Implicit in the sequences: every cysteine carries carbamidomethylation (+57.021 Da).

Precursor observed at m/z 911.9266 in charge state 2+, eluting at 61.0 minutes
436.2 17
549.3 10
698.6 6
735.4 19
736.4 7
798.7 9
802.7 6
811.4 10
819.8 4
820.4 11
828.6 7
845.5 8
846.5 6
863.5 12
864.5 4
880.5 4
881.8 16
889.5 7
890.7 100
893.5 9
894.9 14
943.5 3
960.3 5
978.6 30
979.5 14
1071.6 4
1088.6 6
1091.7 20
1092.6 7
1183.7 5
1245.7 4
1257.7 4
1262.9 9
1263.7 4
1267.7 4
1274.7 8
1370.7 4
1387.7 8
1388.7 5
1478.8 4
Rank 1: ALCSEK[Carbamyl]LDQWLCEK (90%)
Calculated monoisotopic mass: 1821.8390 Da
Precursor error: -0.2 ppm
Intensity explained: 50%
Cleavages seen: 8 of 13
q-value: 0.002
Source protein: Alpha-lactalbumin (LALBA, P00711)
Taxon: Bos taurus
Neutral mass: 1821.839 Da
Order not fixed by the main ion series: A1-C3, S4-E5, C12-K14
Ion assignments: 978.6 (y7), 1091.7 (y8), 735.4 (y5), 436.2 (y3), 979.5 (y7 M+1), 863.5 (y6), 549.3 (y4), 1262.9 (y9), 845.5 (b7), 1387.7 (b11), 1274.7 (b10), 828.6 (b7-NH3), 1092.6 (y8 M+1), 736.4 (y5 M+1), 1088.6 (b9), 1388.7 (b11 M+1), 1071.6 (b9-NH3), 1370.7 (b11-NH3), 1257.7 (b10-NH3), 1263.7 (y9 M+1), 1478.8 (y11), 864.5 (y6 M+1), 1245.7 (y9-NH3), 943.5 (b8-NH3)

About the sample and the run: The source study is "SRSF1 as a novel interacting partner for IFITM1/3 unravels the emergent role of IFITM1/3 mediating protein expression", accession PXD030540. The sample was taken from Homo sapiens. Streptavidin pull-down of SBP-IFITM1 or empty SBP vector from SILAC-labelled SiHa cells; light and heavy eluates mixed; FASP trypsin digestion; C18 desalting; nano-LC C18 (50 cm) Orbitrap Elite Top20 DDA. Experimental condition: strain: SiHa; material: cell lysate streptavidin pull-down eluate; time: 48 h after transfection; extract: streptavidin affinity purification; silac mix: SBP-IFITM1 pull-down vs SBP-empty vector pull-down. Proteolytic enzyme: trypsin. Fragmentation was carried out by CID, with LTQ Orbitrap Elite as the instrument. Low-resolution MS/MS; allow 0.5 m/z on fragment masses.